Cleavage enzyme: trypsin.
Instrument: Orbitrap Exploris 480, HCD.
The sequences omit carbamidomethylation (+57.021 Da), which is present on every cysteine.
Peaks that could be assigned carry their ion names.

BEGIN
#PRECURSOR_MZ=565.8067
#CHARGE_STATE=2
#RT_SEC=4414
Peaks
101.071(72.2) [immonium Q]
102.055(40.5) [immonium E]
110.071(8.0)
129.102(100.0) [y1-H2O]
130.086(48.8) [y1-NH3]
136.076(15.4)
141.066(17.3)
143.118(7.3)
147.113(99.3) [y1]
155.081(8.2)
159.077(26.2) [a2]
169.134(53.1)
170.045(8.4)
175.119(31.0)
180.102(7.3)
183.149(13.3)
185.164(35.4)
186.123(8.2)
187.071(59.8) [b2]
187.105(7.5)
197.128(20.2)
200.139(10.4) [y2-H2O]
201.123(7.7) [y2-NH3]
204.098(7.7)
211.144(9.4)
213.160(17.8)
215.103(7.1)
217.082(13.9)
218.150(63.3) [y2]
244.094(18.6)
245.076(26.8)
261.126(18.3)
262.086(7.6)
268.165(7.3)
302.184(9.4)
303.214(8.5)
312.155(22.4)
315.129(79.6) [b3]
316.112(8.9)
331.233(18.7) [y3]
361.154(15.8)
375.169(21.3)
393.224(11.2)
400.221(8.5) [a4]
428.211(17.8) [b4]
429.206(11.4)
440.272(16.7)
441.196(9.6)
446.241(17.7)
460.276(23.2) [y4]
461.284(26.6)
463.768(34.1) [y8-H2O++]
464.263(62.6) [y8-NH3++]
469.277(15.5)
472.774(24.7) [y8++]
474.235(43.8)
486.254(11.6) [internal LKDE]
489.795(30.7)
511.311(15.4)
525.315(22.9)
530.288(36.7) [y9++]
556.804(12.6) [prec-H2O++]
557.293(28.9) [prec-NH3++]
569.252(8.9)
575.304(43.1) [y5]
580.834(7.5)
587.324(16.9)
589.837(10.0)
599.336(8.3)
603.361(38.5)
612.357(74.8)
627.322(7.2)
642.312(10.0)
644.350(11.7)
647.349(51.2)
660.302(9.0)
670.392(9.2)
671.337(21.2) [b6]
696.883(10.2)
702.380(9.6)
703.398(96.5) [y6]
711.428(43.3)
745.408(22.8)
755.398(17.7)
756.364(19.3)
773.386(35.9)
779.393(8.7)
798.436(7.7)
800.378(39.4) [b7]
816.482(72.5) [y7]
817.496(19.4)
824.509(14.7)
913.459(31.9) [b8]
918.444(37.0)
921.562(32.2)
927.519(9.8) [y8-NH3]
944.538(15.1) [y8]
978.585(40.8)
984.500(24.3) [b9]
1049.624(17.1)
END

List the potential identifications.
ADQLKDELAK
Conf.: 99%

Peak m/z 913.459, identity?
m/z 913.459 corresponds to b8, i.e. the first 8 residues (ADQLKDEL), charge 1+.

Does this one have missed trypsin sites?
No cut occurred after K5, so the count is 1.